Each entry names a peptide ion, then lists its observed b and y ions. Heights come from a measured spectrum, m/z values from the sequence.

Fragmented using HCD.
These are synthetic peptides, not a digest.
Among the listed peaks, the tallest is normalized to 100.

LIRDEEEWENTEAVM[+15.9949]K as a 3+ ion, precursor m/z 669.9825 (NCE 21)
147.113 15 y1
227.175 5 b2
294.148 33 y2
347.676 6 y6^2+
378.698 2 b6^2+
393.217 20 y3
404.697 13 y7^2+
443.219 13 b7^2+
464.254 37 y4
469.218 11 y8^2+
536.259 53 b8^2+
562.258 28 y9^2+
593.296 48 y5
600.780 67 b9^2+
626.779 7 y10^2+
627.346 7 b5
657.802 18 b10^2+
694.344 43 y6
708.326 42 b11^2+
756.389 18 b6
772.847 12 b12^2+
808.387 100 y7
857.900 7 b14^2+
885.431 90 b7
891.386 6 y14^2+
931.417 6 b15^2+
937.430 33 y8
1071.510 41 b8
1123.509 4 y9
1200.553 23 b9
1314.596 5 b10

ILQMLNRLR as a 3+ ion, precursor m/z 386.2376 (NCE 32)
175.119 67 y1
227.175 13 b2
288.203 22 y2
336.219 8 y5^2+
401.739 27 y6^2+
444.304 3 y3
465.769 93 y7^2+
522.311 100 y8^2+
558.347 4 y4
802.472 10 y6
869.503 3 b7

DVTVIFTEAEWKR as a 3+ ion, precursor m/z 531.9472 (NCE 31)
175.119 37 y1
215.103 66 b2
303.214 5 y2
316.150 22 b3
460.235 26 y7^2+
489.293 22 y3
533.769 61 y8^2+
590.311 100 y9^2+
618.336 25 y4
639.846 21 y10^2+
689.373 54 y5
690.370 68 y11^2+
919.463 92 y7
1066.532 77 y8
1179.616 25 y9

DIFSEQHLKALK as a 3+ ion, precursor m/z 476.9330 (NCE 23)
147.113 1 y1
229.118 10 b2
260.197 1 y2
331.234 1 y3
376.187 1 b3
419.269 1 y7^2+
459.329 1 y4
463.219 1 b4
483.790 2 y8^2+
527.306 17 y9^2+
572.413 1 y5
600.840 100 y10^2+
709.472 1 y6
837.531 1 y7
966.573 1 y8

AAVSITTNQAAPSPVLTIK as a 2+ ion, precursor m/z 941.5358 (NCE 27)
143.081 2 b2
147.113 6 y1
242.150 9 b3
260.197 7 y2
329.182 13 b4
361.245 13 y3
442.266 6 b5
474.329 13 y4
543.314 8 b6
670.450 15 y6
758.404 2 b8
854.535 100 y8
886.463 10 b9
925.572 55 y9
957.500 12 b10
996.609 49 y10
1028.537 9 b11
1124.667 12 y11
1238.710 25 y12
1339.758 28 y13
1440.806 45 y14
1640.922 4 y16

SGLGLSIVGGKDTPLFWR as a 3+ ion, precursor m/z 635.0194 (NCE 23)
145.061 4 b2
175.119 1 y1
258.145 14 b3
315.166 8 b4
359.705 10 y5^2+
361.198 1 y2
410.229 3 y6^2+
428.250 11 b5
485.290 3 b11^2+
508.267 3 y3
515.282 2 b6
531.790 1 y8^2+
542.803 1 b12^2+
560.301 3 y9^2+
588.812 13 y10^2+
593.327 5 b13^2+
621.351 2 y4
628.366 2 b7
638.346 19 y11^2+
694.888 12 y12^2+
698.396 1 b15^2+
718.404 11 y5
727.435 2 b8
738.404 54 y13^2+
784.456 1 b9
794.946 19 y14^2+
819.451 2 y6
823.457 100 y15^2+
879.999 12 y16^2+
908.509 5 y17^2+
934.478 1 y7
1084.600 1 b12
1176.616 1 y10
1185.647 3 b13

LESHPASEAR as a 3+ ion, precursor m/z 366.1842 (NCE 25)
175.119 3 y1
234.116 1 b4^2+
243.134 4 b2
246.156 14 y2
315.664 16 y6^2+
384.193 14 y7^2+
427.709 11 y8^2+
462.231 11 y4
467.225 2 b4
492.231 25 y9^2+
533.268 11 y5
630.321 100 y6
767.379 1 y7

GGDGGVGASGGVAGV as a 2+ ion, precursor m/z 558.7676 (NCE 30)
118.086 55 y1
175.108 100 y2
230.077 6 b3
246.145 41 y3
443.188 6 b6
459.256 6 y6
546.288 11 y7
571.247 10 b8
674.347 7 y9
772.322 18 b11
871.390 20 b12
942.428 11 b13
999.449 10 b14

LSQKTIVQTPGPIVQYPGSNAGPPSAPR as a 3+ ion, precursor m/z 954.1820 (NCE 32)
175.119 5 y1
201.123 2 b2
272.172 8 y2
329.182 3 b3
457.277 4 b4
527.294 4 y5
554.281 21 y12^2+
558.325 5 b5
624.346 14 y6
635.812 7 y13^2+
671.409 8 b6
681.368 19 y7
752.405 8 y8
770.477 8 b7
854.444 3 y17^2+
866.448 9 y9
877.496 3 b16^2+
898.536 8 b8
931.481 8 y19^2+
953.480 6 y10
999.583 11 b9
1010.501 8 y11
1107.554 100 y12
1153.658 3 b11
1270.617 22 y13
1363.794 4 b13
1398.676 14 y14
1497.745 5 y15

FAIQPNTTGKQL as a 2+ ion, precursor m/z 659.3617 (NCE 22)
132.102 1 y1
219.113 20 b2
260.160 6 y2
332.197 20 b3
388.255 1 y3
429.738 3 y8^2+
445.277 5 y4
460.255 34 b4
493.767 9 y9^2+
529.785 1 b10^2+
546.325 4 y5
550.309 20 y10^2+
585.828 3 y11^2+
593.814 22 b11^2+
647.372 4 y6
671.351 2 b6
761.415 1 y7
772.399 3 b7
858.468 100 y8
873.446 3 b8
930.468 1 b9
986.527 18 y9
1058.563 10 b10
1099.611 7 y10
1170.648 1 y11